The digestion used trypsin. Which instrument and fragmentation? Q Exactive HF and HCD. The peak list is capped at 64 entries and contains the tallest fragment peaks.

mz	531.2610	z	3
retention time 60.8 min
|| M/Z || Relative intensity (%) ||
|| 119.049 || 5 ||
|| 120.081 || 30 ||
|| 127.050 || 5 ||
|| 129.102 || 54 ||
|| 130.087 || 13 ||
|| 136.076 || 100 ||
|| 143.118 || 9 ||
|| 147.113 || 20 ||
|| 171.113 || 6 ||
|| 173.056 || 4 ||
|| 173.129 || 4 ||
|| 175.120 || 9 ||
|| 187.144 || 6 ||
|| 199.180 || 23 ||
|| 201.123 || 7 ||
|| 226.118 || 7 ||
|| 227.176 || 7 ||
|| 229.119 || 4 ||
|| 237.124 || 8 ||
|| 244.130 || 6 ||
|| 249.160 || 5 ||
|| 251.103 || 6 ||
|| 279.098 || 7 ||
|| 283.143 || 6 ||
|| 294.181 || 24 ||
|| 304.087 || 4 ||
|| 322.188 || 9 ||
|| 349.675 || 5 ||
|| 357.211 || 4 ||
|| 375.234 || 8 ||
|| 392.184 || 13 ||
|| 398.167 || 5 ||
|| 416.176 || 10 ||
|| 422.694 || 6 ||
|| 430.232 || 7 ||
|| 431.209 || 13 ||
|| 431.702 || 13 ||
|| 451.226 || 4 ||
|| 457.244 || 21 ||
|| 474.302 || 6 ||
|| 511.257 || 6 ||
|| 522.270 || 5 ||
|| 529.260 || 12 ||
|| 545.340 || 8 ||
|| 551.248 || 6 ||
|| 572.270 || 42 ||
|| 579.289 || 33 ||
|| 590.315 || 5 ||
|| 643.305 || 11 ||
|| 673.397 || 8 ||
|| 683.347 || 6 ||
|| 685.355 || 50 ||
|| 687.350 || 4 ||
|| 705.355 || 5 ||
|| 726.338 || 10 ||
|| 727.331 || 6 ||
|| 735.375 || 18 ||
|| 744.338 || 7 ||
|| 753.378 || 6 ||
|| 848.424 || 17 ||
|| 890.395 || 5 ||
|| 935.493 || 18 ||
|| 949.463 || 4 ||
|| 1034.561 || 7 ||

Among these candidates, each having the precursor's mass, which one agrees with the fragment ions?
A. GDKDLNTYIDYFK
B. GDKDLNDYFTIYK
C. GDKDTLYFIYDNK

Choose A, GDKDLNTYIDYFK.

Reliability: very high
Matched peaks: {"y1": 147.113, "y2": 294.181, "y3": 457.244, "y4": 572.270, "y5": 685.355, "y6": 848.424, "y7": 949.463, "y10+++": 431.209, "b2": 173.056, "b4": 416.176, "b5": 529.260, "b6": 643.305, "y1-H2O": 129.102, "y1-NH3": 130.087, "b3-H2O": 283.143, "b4-H2O": 398.167, "b7-H2O": 726.338, "b7-NH3": 727.331, "b8-NH3": 890.395, "internal DL-CO": 201.123, "internal DL": 229.119, "internal DK": 244.130, "internal DY-CO": 251.103, "internal DY": 279.098, "internal KDL": 357.211, "internal YID": 392.184, "Imm-F": 120.081, "Imm-Y": 136.076}
Likely interfering peptide: LLSDKVSIGVGAEFR/3 at m/z 530.96, with y1 175.120, b2 227.176, y2 322.188, y3 451.226, y4 522.270, y5 579.289, y7 735.375, y9 935.493, y10 1034.561